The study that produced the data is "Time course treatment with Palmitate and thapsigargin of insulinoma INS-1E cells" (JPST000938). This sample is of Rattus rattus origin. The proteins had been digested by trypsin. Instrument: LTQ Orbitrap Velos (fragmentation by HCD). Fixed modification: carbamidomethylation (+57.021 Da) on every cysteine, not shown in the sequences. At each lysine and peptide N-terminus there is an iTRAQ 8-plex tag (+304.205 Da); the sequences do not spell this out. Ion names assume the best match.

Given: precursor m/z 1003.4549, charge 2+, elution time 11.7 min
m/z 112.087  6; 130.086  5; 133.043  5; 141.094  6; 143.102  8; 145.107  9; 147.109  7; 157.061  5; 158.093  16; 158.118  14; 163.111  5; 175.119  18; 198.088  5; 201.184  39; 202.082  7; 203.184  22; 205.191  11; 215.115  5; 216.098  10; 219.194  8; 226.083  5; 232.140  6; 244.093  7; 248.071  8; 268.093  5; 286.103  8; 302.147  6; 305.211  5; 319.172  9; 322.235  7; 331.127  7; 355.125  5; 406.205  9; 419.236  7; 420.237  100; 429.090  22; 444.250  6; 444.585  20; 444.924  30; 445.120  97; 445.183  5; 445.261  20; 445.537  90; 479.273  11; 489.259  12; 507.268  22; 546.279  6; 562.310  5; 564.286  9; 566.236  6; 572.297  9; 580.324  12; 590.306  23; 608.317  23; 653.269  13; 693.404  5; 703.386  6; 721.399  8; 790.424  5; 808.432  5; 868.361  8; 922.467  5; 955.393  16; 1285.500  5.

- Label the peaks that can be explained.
  175.119 is y1 +R, 232.140 is y2 +G, 319.172 is y3 +S, 406.205 is y4 +S, 566.236 is y5 +C, 653.269 is y6 +S, 868.361 is y8 +SQ, 955.393 is y9 +S, 1285.500 is y12 +SNE, 420.237 is b1 +D, 507.268 is b2 +S, 608.317 is b3 +T, 721.399 is b4 +I, 808.432 is b5 +S, 922.467 is b6 +N, 158.093 is y1-NH3, 215.115 is y2-NH3, 302.147 is y3-NH3, 489.259 is b2-H2O, 590.306 is b3-H2O, 703.386 is b4-H2O, 790.424 is b5-H2O, 479.273 is a2, 580.324 is a3, 693.404 is a4, 331.127 is internal SNE, 112.087 is immonium R-NH3, 133.043 is immonium C(cam), 305.211 is cleaved tag

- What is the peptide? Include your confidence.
  DSTISNESSQSCSSGR (99%)

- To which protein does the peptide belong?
  Small G protein signaling modulator 1 (Sgsm1, A0A8I6A6E1, Rattus norvegicus), residues 700 to 715; the same sequence is also encoded elsewhere (other genes: 1).

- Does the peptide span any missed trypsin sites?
  No missed cleavages.

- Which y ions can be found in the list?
  y1, y2, y3, y4, y5, y6, y8, y9 and y12.